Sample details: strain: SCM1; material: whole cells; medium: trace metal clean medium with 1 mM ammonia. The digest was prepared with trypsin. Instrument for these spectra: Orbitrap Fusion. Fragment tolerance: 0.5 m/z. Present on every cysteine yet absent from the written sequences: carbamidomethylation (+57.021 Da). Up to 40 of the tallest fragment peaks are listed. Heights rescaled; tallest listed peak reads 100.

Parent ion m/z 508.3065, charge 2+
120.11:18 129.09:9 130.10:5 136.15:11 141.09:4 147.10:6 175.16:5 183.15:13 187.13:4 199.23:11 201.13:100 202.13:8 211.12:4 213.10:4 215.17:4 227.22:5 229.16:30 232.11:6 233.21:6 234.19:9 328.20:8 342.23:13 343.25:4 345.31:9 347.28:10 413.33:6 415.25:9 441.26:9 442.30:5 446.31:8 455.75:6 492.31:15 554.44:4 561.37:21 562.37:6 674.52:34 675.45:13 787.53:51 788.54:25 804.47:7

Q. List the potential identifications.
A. DILIDVLSK, probability 0.99

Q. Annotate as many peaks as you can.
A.
129.09: y1-H2O
147.10: y1
201.13: a2
211.12: b2-H2O
229.16: b2
234.19: y2
342.23: b3
347.28: y3
446.31: y4
561.37: y5
562.37: y5 isotope
674.52: y6
675.45: y6 isotope
787.53: y7
788.54: y7 isotope